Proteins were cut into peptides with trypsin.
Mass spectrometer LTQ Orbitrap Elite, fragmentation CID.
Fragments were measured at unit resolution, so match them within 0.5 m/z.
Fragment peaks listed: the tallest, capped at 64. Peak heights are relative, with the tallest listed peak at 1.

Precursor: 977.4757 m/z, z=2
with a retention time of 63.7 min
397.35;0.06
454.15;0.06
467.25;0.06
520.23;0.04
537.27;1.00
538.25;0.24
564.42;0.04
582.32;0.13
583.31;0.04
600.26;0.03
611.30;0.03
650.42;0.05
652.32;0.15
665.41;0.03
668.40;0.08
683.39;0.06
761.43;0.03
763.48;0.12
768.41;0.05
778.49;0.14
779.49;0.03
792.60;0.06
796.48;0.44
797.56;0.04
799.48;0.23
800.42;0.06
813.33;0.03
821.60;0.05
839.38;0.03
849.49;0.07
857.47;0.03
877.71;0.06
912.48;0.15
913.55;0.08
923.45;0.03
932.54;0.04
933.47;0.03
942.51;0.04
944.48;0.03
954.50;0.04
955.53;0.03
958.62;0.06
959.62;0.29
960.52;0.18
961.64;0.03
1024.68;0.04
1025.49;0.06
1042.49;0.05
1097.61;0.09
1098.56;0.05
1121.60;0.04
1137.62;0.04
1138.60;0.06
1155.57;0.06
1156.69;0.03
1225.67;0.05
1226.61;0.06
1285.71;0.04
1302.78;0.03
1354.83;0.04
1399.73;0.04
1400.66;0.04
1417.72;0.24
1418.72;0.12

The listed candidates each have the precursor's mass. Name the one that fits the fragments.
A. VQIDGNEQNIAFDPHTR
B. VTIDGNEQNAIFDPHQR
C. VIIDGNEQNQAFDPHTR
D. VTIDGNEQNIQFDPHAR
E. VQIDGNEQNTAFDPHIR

B. Ion matches (b and y): 1 for A, 15 for B, 0 for C, 7 for D and 1 for E.

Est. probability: 0.99
Peak identities: 537.27 [y4] | 652.32 [y5] | 799.48 [y6] | 912.48 [y7] | 1097.61 [y9] | 1225.67 [y10] | 1354.83 [y11] | 763.48 [y13²⁺] | 600.26 [b6] | 857.47 [b8] | 1042.49 [b10] | 1155.57 [b11] | 1302.78 [b12] | 1417.72 [b13] | 520.23 [y4-NH3] | 582.32 [b6-H2O] | 839.38 [b8-H2O] | 954.50 [b9-NH3] | 1025.49 [b10-NH3] | 1137.62 [b11-H2O] | 1138.60 [b11-NH3] | 1285.71 [b12-NH3] | 1399.73 [b13-H2O] | 1400.66 [b13-NH3] | 538.25 [y4+i] | 800.42 [y6+i] | 913.55 [y7+i] | 1098.56 [y9+i] | 1156.69 [b11+i] | 1418.72 [b13+i]